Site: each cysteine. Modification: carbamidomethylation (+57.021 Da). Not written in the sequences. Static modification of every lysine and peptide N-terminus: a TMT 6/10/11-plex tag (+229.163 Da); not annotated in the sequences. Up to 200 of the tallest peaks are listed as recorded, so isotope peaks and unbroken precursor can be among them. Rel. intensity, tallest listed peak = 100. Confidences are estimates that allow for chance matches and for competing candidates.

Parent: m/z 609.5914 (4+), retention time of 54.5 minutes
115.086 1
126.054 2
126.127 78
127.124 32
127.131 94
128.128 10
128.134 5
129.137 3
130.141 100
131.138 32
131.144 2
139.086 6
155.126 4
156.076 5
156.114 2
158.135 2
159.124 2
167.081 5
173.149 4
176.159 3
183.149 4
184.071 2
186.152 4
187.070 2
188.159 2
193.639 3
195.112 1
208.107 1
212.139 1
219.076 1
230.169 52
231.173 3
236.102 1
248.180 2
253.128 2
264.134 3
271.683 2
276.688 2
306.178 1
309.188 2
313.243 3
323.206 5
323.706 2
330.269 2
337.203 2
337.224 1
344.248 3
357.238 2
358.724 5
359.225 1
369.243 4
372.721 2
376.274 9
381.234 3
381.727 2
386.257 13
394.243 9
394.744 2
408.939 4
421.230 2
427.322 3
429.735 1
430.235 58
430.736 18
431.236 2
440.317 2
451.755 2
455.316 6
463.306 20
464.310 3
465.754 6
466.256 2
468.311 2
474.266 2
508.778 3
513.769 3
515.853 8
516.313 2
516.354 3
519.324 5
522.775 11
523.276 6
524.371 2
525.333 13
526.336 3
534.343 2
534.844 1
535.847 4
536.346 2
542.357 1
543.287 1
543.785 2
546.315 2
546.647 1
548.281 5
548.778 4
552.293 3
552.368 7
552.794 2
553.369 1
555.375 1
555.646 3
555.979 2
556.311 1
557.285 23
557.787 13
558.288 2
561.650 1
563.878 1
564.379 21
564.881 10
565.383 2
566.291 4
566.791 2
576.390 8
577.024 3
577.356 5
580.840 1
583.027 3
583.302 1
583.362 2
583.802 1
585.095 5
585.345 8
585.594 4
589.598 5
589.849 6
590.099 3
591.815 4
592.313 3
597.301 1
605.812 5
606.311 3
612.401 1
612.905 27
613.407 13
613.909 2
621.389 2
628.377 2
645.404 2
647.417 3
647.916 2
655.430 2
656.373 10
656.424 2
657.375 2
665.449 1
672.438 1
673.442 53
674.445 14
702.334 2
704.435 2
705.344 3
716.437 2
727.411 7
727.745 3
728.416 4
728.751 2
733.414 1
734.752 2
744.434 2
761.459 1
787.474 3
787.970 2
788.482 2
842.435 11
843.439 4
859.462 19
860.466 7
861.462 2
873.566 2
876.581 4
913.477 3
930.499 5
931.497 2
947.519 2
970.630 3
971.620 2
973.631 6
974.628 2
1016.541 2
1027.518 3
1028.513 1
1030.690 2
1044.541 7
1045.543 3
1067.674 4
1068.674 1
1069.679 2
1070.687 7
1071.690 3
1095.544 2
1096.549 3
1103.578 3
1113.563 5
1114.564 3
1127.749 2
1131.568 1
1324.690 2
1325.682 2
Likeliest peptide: RVGMADANS[Phospho]PPKPLSK, 0.99
Mods: phosphorylation on S9
Elemental formula: C95[13C]12H183N25[15N]3O31PS
Theoretical neutral mass: 2434.3376 Da
Precursor error: -0.5 ppm
Explained intensity: 76%
Cleavages seen: 14 of 15
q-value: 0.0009
From protein: DNA (cytosine-5)-methyltransferase 1 (DNMT1, P26358)
Protein's organism: Homo sapiens
Observed mass: 2434.336 Da
Assignments: 126.127 -> tag reporter, 127.124 -> tag reporter, 127.131 -> tag reporter, 128.128 -> tag reporter, 128.134 -> tag reporter, 129.137 -> tag reporter, 130.141 -> tag reporter, 131.138 -> tag reporter, 131.144 -> tag reporter, 187.070 -> int AD, 193.639 -> b1(2+), 195.112 -> int PP, 230.169 -> whole tag, 231.173 -> whole tag M+1, 271.683 -> b3(2+), 337.203 -> b4(2+), 337.224 -> y4(2+), 372.721 -> b5(2+), 376.274 -> y1, 408.939 -> y7(3+), 421.230 -> b6-H2O(2+), 427.322 -> int PK-CO, 430.235 -> b6(2+), 430.736 -> b6(2+) M+1, 431.236 -> b6(2+) M+2, 455.316 -> int PK, 463.306 -> y2, 464.310 -> y2 M+1, 465.754 -> b7(2+), 466.256 -> b7(2+) M+1, 468.311 -> b2-NH3, 513.769 -> b8-H2O(2+), 515.853 -> y5(2+), 516.354 -> y5(2+) M+1, 522.775 -> b8(2+), 523.276 -> b8(2+) M+1, 525.333 -> b3-NH3, 526.336 -> b3-NH3 M+1, 542.357 -> b3, 552.368 -> int PPK, 553.369 -> int PPK M+1, 555.375 -> y6-H2O(2+), 557.285 -> b9-H3PO4(2+), 557.787 -> b9-H3PO4(2+) M+1, 558.288 -> b9-H3PO4(2+) M+2, 564.379 -> y6(2+), 564.881 -> y6(2+) M+1, 565.383 -> y6(2+) M+2, 576.390 -> y3, 585.095 -> precursor-H3PO4(4+), 585.345 -> precursor-H3PO4(4+) M+1, 585.594 -> precursor-H3PO4(4+) M+2, 605.812 -> b10-H3PO4(2+), 606.311 -> b10-H3PO4(2+) M+1, 612.905 -> y7(2+), 613.407 -> y7(2+) M+1, 613.909 -> y7(2+) M+2, 647.417 -> y8-H3PO4(2+), 647.916 -> y8-H3PO4(2+) M+1, 655.430 -> y4-H2O, 656.373 -> b4-NH3, 657.375 -> b4-NH3 M+1, 665.449 -> int PKPL, 673.442 -> y4, 674.445 -> y4 M+1, 704.435 -> y9-H3PO4(2+), 716.437 -> a5, 727.411 -> b5-NH3, 728.416 -> b5-NH3 M+1, 744.434 -> b5, 842.435 -> b6-NH3, 843.439 -> b6-NH3 M+1, 859.462 -> b6, 860.466 -> b6 M+1, 861.462 -> b6 M+2, 913.477 -> b7-NH3, 930.499 -> b7, 931.497 -> b7 M+1, 1016.541 -> y15-H2O(2+), 1027.518 -> b8-NH3, 1028.513 -> b8-NH3 M+1, 1030.690 -> y5, 1044.541 -> b8, 1045.543 -> b8 M+1, 1113.563 -> b9-H3PO4, 1114.564 -> b9-H3PO4 M+1, 1127.749 -> y6

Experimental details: The sample analysed here came from Homo sapiens. Cleaved with trypsin. Acquisition was done on Q Exactive.